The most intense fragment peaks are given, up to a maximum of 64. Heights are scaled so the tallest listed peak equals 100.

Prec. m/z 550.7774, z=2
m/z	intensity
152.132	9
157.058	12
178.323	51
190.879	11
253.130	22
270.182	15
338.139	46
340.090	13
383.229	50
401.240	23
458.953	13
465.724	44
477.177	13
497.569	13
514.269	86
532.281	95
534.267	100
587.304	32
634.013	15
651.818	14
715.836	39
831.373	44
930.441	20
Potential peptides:
#1 GLVDEPEDVK | 90%
Error: +0.5 ppm | Neutral mass: 1099.540 Da | Order taken from the database: G1-L2, D4-E5, P6-K10
Marked peaks:
b3 270.182
y8++ 465.724
y5 587.304
y7 831.373
y8 930.441

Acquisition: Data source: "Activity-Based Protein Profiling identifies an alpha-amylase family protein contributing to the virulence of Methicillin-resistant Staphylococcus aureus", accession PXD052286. In terms of species, the sample is from Staphylococcus aureus. Sample details: strain: USA300 JE2; material: cells; medium: tryptic soy agar with 100 mM MgCl2; time: 24 h growth; extract: streptavidin enrichment of probe-labelled proteins. The protease used was trypsin. How were the spectra acquired? On LTQ Orbitrap, using CID.